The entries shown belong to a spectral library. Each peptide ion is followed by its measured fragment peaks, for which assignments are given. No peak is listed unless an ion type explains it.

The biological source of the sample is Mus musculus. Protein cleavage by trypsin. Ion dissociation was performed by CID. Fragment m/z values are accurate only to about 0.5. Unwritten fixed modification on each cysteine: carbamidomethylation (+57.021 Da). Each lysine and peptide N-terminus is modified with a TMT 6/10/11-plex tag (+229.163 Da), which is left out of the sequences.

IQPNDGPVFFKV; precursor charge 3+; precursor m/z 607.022
- [568.06]=100 "b3"
- [599.48]=31 "b9^2+"
- [672.94]=15 "b10^2+"
- [525.70]=14 "b8^2+"
- [622.23]=13 "y3"
- [475.15]=9 "y2"
- [511.94]=7 "y7^2+"
- [769.19]=6 "y4"
- [623.31]=4 "y3 13C"
- [770.18]=4 "y4 13C"
- [601.07]=3 "p-H2O^3+"
- [1050.23]=2 "b8"
Probability correct: 99%

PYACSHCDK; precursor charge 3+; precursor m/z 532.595
- [651.13]=100 "y3"
- [526.52]=56 "p-H2O^3+"
- [491.16]=52 "y2"
- [721.14]=52 "b4"
- [473.28]=44 "b6^2+"
- [808.12]=40 "b5"
- [376.20]=33 "y1"
- [553.27]=32 "b7^2+"
- [394.59]=28 "y4^2+"
- [464.04]=26 "b6-H2O^2+"
- [610.52]=22 "b8^2+"
- [652.08]=20 "y3 13C"
- [561.16]=12 "b3"
- [438.23]=11 "y5^2+"
- [490.14]=8 "b2"
- [492.10]=8 "y2 13C"
- [562.18]=5 "b3 13C"
- [809.31]=5 "b5 13C"
- [635.19]=3 "y8^2+"
- [404.54]=2 "b5^2+"
- [377.12]=2 "y1 13C"
Probability correct: 99%

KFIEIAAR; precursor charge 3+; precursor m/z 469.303
- [580.96]=100 "b6^2+"
- [616.58]=64 "b7^2+"
- [488.95]=63 "b4^2+"
- [545.47]=43 "b5^2+"
- [463.39]=37 "p-H2O^3+"
- [424.42]=26 "b3^2+"
- [430.36]=25 "y4"
- [367.83]=21 "b2^2+"
- [559.27]=17 "y5"
- [175.24]=13 "y1"
- [294.31]=11 "b1^2+"
- [819.34]=10 "y7"
- [280.41]=9 "y5^2+"
- [560.28]=7 "y5 13C"
Probability correct: 99%